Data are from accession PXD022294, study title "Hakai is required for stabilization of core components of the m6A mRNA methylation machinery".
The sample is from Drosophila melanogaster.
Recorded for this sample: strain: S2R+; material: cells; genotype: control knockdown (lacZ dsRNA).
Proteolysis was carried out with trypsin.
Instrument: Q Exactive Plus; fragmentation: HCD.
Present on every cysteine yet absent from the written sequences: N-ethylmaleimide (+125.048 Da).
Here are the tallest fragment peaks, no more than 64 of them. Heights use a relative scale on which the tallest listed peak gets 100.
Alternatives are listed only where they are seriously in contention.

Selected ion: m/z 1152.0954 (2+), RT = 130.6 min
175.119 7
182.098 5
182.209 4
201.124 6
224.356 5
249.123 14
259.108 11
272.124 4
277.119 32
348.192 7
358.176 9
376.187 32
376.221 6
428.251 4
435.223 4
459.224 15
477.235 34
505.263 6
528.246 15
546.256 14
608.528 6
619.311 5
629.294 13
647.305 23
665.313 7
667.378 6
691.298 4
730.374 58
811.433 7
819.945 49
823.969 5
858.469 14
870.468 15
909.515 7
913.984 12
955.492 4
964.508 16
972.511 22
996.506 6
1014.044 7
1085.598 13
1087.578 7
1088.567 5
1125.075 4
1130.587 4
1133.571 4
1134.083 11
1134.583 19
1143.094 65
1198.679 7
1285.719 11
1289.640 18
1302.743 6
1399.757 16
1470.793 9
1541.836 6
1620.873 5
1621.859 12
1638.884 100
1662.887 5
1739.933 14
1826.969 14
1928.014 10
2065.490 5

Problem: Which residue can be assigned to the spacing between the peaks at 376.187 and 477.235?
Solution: The gap is 101.048, which matches threonine (T), residue mass 101.048.

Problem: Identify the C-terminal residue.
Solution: Lysine, written K.

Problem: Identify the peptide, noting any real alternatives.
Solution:
#1 (ac)-SFVTSTPAANSLINKPQEQTK 0.85

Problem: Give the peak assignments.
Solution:
1638.884: y15
1143.094: p-H2O(2+)
730.374: y6
819.945: y15(2+)
477.235: b4
277.119: b2
376.187: b3
647.305: b6-H2O
972.511: y8
1399.757: y12
870.468: y16(2+)
459.224: b4-H2O
249.123: a2
858.469: y7
1826.969: y17
546.256: b5-H2O
1739.933: y16
1085.598: y9
1621.859: y15-NH3
913.984: y17(2+)
1285.719: y11
259.108: b2-H2O
358.176: b3-H2O
1470.793: y13
1087.578: y20(2+)
1198.679: y10
348.192: a3
811.433: y15-NH3(2+)
1014.044: y19(2+)
665.313: b6
505.263: y4
1541.836: y14
376.221: y3
201.124: internal-VT
1620.873: y15-H2O
428.251: internal-NSLI
435.223: internal-FVTS
955.492: y8-NH3

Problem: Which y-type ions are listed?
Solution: y3, y4, y6, y7, y8, y9, y10, y11, y12, y13, y14, y15, y16, y17, y19 and y20.

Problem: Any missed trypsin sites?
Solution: Count: 0.

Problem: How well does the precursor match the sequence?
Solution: The theoretical m/z is 1152.0975, which gives an error of -1.8 ppm.

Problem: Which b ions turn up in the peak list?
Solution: b2, b3, b4 and b6.